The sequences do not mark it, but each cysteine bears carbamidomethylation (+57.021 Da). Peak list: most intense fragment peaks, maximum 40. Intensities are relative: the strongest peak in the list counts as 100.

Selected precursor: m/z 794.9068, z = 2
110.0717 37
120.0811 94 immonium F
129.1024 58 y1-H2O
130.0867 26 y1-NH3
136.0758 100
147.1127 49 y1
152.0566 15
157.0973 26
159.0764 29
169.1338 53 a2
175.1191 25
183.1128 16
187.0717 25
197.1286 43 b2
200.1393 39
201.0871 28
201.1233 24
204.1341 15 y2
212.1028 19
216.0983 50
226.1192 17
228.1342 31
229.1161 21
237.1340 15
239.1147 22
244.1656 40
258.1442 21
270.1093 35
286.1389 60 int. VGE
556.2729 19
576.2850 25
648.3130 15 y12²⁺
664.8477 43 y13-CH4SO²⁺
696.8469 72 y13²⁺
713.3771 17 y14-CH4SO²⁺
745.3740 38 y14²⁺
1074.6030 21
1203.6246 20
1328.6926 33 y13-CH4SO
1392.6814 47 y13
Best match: VPPPQTVFSVGEM(ox)GK (fairly high)
PTMs: oxidation on M13
Monoisotopic mass: 1587.7967 Da
Mass error: +1.5 ppm
Matched intensity: 48%
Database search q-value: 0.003
Organism: Caenorhabditis elegans
Observed mass: 1587.799 Da
Order taken from the database: P4-M13

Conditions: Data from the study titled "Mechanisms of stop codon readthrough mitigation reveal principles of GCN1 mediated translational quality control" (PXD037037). Species in the dataset: Caenorhabditis elegans and Homo sapiens. Digestion of the proteins employed trypsin. Setup: Q Exactive HF, HCD.